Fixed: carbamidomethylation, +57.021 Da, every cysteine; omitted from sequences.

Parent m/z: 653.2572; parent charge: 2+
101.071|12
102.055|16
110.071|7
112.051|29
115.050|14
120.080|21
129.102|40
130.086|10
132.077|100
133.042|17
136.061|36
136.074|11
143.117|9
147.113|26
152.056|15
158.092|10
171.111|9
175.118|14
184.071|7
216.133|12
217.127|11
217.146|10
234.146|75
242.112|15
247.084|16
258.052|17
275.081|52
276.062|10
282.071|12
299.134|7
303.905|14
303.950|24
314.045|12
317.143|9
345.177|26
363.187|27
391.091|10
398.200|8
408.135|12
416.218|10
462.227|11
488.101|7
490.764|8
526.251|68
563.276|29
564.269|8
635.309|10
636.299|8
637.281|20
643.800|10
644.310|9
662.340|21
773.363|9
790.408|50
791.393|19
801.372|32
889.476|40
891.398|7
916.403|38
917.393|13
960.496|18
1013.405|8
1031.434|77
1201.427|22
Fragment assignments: Q immonium = 101.07, E immonium = 102.06, F immonium = 120.08, y1-H2O+ = 129.10, y1-NH3+ = 130.09, C(cam) immonium = 133.04, Y immonium = 136.07, y1+ = 147.11, y2-H2O+ = 216.13, y2+ = 234.15, a2+ = 247.08, b2-NH3+ = 258.05, b2+ = 275.08, int(CN(deam)) = 276.06, y3-H2O+ = 345.18, y3+ = 363.19, int(CN(deam)D) = 391.09, b4-NH3+ = 488.10, y4+ = 526.25, y5-H2O+ = 636.30, y5-NH3+ = 637.28, y6+ = 801.37, y7+ = 916.40, y8+ = 1031.43
First choice: NCN(deam)DFQYESK
Confidence: firm
Other contenders: none
Modified residues: deamidation on N3
Elemental formula: C54H76N14O22S
Calculated monoisotopic mass: 1304.4979 Da
Precursor error: +1.5 ppm
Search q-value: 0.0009
Organism: Mus musculus
Observed mass: 1304.500 Da
Order not fixed by the main ion series: N1-C2, F5-Q6

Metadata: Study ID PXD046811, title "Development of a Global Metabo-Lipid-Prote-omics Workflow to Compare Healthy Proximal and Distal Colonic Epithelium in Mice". The sample derives from Mus musculus. Protein cleavage by trypsin. Tandem mass spectra were obtained on Q Exactive HF-X by means of HCD fragmentation.